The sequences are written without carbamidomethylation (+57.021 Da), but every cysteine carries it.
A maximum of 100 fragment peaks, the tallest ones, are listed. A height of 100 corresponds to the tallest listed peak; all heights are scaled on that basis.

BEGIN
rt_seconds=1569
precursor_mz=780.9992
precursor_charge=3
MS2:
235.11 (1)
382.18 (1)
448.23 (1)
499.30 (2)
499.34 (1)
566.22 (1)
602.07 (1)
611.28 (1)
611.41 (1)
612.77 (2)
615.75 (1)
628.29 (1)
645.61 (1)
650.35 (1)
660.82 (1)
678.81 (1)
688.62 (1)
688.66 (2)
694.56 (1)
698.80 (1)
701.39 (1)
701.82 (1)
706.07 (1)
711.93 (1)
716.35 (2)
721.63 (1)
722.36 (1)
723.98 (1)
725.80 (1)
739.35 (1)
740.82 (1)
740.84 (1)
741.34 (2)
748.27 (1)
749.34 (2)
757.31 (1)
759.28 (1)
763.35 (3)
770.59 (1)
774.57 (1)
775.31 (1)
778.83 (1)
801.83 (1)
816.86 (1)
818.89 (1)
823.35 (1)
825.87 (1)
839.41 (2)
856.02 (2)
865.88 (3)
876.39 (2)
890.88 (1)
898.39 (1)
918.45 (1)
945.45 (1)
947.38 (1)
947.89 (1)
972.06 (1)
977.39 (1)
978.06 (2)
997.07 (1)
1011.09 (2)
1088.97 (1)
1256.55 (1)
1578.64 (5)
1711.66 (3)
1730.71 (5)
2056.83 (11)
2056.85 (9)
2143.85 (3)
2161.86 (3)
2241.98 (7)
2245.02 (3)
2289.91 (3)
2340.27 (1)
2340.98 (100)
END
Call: GNIYYQSY[Phospho]EHRSPS[Phospho]PNIR (0.50); or GNIYYQSYEHRS[Phospho]PS[Phospho]PNIR (0.30); or GNIYYQS[Phospho]YEHRSPS[Phospho]PNIR (0.10)
Organism: Homo sapiens; Precursor neutral mass: 2339.976 Da
Matched peaks, taking the likeliest candidate:
ion	m/z
y6²⁺	382.18
b4	448.23
y4	499.30
b5	611.28
y10-NH3²⁺	628.29
y16³⁺	723.98
b6	739.35
y6	763.35
prec-NH3³⁺	775.31
y12²⁺	801.83
y13-H3PO4²⁺	816.86
y14-H3PO4²⁺	898.39
y14²⁺	947.38
b12	1578.64
y13	1730.71
y15	2056.83
prec	2340.98

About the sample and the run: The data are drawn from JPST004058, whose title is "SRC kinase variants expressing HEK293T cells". Material from Homo sapiens was analysed. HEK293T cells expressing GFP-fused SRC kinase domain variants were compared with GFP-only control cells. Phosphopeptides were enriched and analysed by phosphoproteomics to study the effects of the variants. The sample: strain: HEK293T; material: cell lysate; extract: TiO2 phosphopeptide enrichment; genotype: GFP only (control). Peptides were produced with trypsin as the protease.